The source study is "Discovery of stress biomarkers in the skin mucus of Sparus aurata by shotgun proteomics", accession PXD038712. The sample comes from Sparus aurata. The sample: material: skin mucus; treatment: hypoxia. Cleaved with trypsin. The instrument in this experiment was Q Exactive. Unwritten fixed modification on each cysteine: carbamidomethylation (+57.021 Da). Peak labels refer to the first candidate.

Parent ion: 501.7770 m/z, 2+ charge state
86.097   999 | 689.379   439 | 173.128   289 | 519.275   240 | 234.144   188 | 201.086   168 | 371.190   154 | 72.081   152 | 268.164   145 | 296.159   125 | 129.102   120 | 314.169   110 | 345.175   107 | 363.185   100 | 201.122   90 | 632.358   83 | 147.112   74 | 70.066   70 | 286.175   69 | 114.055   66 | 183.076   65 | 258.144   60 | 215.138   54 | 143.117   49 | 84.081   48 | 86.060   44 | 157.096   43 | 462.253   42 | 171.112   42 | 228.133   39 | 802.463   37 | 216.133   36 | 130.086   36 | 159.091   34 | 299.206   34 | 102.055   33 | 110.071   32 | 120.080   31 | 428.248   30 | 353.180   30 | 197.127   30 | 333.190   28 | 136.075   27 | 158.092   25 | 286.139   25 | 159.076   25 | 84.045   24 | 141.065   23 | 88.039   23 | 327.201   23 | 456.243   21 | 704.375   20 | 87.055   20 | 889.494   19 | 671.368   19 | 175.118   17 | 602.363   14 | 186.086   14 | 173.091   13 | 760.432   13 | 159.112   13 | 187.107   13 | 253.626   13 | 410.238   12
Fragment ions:
  86.097 Imm-L/I
  689.379 y7
  173.128 internal SL-CO
  519.275 y5
  234.144 y2
  201.086 b2
  371.190 b4
  72.081 Imm-V
  296.159 b3-H2O
  129.102 y1-H2O
  314.169 b3
  345.175 y3-H2O
  363.185 y3
  201.122 internal SL
  632.358 y6
  147.112 y1
  286.175 a3
  114.055 b1
  183.076 b2-H2O
  258.144 internal SLG
  143.117 internal LG-CO
  84.081 Imm-K-NH3
  86.060 a1
  157.096 internal GV
  462.253 y4
  171.112 internal LG
  228.133 internal GIG
  802.463 y8
  216.133 y2-H2O
  130.086 y1-NH3
  102.055 Imm-E
  353.180 b4-H2O
  286.139 internal GVE
  84.045 Imm-E-H2O
  327.201 internal GIGV
  889.494 y9
  671.368 y7-H2O
  173.091 a2
Proposed sequence: (ac)-ASLGIGVESK
Certainty: 99%
Alternatives: none
Modified residues: acetylation on the N-terminus | Molecular formula: C43H75N11O16 | Calculated mass: 1001.5393 Da | Source protein: Proteasome activator complex subunit 1 (PSME1, A0A671VJZ2) | Order not shown by the fragments: none